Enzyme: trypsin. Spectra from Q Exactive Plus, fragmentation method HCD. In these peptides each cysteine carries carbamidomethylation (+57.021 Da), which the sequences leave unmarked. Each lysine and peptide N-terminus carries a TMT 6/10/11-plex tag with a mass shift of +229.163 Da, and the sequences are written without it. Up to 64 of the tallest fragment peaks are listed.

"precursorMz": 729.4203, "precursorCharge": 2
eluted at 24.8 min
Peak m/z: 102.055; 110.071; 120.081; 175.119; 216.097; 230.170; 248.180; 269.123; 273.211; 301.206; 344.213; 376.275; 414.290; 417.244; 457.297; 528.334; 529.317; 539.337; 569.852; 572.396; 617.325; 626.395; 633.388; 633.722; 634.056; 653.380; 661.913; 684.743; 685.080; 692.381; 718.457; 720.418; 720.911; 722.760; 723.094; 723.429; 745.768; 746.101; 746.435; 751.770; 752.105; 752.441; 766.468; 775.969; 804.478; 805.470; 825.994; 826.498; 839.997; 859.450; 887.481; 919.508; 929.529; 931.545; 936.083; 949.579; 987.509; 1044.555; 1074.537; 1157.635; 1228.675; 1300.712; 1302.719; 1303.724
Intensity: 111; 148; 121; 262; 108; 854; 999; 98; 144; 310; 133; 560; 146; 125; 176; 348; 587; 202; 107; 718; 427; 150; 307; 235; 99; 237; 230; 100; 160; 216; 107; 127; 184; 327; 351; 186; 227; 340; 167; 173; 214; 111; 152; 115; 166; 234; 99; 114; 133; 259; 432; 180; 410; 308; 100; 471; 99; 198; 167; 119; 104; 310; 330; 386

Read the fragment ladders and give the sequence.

The precursor at m/z 729.4203 with charge 2+ has a neutral mass of 1456.826 Da.

y ions read from the C-terminal end; the starting point is water plus a proton (19.018):
y1 376.275: +357.257 = K(+229.16)
y2 539.337: +163.062 = Y
y3 653.380: +114.043 = N
y4 766.468: +113.088 = L/I
y5 929.529: +163.061 = Y
y6 1044.555: +115.026 = D
y7 1157.635: +113.080 = L/I
Remainder from the last y ion to MH+: 300.20 = A with the terminal +229.16

b ions, from the N-terminus, starting at a proton (1.007):
b1 301.206: +300.199 = A with the terminal +229.16
b2 414.290: +113.084 = L/I
b3 529.317: +115.027 = D
b4 692.381: +163.064 = Y
b5 805.470: +113.089 = L/I
b6 919.508: +114.038 = N
Subtracting water and the last b ion from MH+: 520.31 = possibly K(+229.16) + Y

The match is the peptide AIDYLNYK. Its calculated mass is 1456.833 Da. The steps do not tell L from I, so the letters chosen there are not shown by the ladders.

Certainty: 0.99
Fragment annotation: 230.170 -> whole tag; 529.317 -> b3; 376.275 -> y1; 929.529 -> y5; 301.206 -> b1; 653.380 -> y3; 805.470 -> b5; 692.381 -> b4; 539.337 -> y2; 1044.555 -> y6; 720.911 -> parent-NH3++; 919.508 -> b6; 766.468 -> y4; 414.290 -> b2; 273.211 -> a1; 720.418 -> parent-H2O++; 1157.635 -> y7